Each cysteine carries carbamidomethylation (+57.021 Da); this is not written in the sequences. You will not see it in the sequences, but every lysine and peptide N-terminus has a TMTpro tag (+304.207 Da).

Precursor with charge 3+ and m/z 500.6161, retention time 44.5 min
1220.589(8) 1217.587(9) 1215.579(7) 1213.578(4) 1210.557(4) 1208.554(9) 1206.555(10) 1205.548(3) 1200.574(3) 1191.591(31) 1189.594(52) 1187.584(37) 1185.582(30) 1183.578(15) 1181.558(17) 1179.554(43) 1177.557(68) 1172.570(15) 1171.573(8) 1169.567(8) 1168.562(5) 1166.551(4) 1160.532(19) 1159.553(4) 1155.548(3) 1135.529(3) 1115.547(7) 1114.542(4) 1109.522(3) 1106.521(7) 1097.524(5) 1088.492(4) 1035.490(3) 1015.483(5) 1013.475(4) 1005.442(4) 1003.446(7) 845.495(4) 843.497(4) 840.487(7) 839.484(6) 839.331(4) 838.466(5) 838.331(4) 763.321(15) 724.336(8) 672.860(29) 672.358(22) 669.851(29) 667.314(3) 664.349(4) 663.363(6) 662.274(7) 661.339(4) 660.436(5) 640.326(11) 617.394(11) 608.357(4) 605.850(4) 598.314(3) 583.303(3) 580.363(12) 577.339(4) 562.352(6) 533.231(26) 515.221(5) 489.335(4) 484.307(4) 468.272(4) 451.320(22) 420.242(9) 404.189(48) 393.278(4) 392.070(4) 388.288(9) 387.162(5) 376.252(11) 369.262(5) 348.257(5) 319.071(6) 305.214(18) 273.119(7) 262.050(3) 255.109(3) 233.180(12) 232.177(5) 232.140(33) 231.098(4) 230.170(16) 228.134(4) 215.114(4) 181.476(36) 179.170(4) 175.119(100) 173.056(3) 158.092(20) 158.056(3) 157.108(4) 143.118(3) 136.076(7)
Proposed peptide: KTEEGGDR
Probability correct: 0.99
Not ruled out: none
Molecular formula: C50[13C]14H108N14[15N]4O22 | Calculated monoisotopic mass: 1498.8237 Da | Precursor error: +1.9 ppm | Cleavages seen: 7 of 7 | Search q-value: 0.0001 | Observed mass: 1498.826 Da | Order not fixed by the main ion series: none
Fragment assignments:
157.108 → y1-H2O
158.092 → y1-NH3
175.119 → y1
273.119 → y2-NH3
305.214 → intact tag
369.262 → b1 2+
387.162 → y4-NH3
404.189 → y4
484.307 → b3 2+
515.221 → y5-H2O
533.231 → y5
577.339 → b5 2+
605.850 → b6 2+
662.274 → y6
663.363 → b7 2+
763.321 → y7

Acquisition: The study's record names Homo sapiens and Mus musculus. The sample: run type: fraction series; material: hippocampus; tmt channels: wild type and Crbn knockout mice (4 each); fraction: 14. Peptides were produced with trypsin as the protease. MS/MS on Orbitrap Eclipse, fragmentation by HCD.